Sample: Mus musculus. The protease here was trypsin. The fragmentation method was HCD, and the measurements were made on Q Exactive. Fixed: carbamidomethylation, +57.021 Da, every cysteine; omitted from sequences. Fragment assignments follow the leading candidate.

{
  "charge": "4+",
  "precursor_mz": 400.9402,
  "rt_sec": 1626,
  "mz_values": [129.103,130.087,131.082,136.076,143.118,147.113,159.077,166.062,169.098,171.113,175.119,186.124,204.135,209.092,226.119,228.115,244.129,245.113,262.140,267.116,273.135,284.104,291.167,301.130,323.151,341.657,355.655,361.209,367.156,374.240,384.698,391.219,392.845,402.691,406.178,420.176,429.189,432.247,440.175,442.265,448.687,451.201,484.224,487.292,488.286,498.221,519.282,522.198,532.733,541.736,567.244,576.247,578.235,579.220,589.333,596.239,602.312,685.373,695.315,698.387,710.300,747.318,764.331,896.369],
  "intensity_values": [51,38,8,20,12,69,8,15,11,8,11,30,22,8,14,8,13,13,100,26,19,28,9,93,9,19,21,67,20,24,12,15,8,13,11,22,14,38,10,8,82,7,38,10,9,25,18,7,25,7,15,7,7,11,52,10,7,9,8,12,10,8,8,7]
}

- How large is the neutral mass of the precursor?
  1599.732 Da, found by subtracting 1.00728 from the m/z and multiplying the difference by 4.

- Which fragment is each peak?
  [(147.11, "y1 +K"), (262.14, "y2 +D"), (361.21, "y3 +V"), (432.25, "y4 +A"), (519.28, "y5 +S"), (301.13, "b2 +YH"), (429.19, "b3 +Q"), (710.30, "b6 +SGH"), (355.66, "b6++"), (420.18, "b7++ +E"), (896.37, "b8 +G"), (448.69, "b8++"), (498.22, "b9++ +V"), (541.74, "b10++ +S"), (129.10, "y1-H2O"), (130.09, "y1-NH3"), (244.13, "y2-H2O"), (245.11, "y2-NH3"), (440.18, "b8-NH3++"), (532.73, "b10-H2O++"), (576.25, "b11-H2O++"), (273.14, "a2"), (131.08, "internal-SA-CO"), (143.12, "internal-AV-CO"), (159.08, "internal-SA"), (171.11, "internal-AV"), (136.08, "Imm-Y")]

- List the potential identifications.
  YHQSGHEGVSSAVDK
Confidence: secure

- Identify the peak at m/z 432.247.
  That's y4 at m/z 432.247, in other words the last 4 residues (AVDK), charge 1+.

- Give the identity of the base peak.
  m/z 262.140, ion y2, the last 2 residues (DK), charge 1+.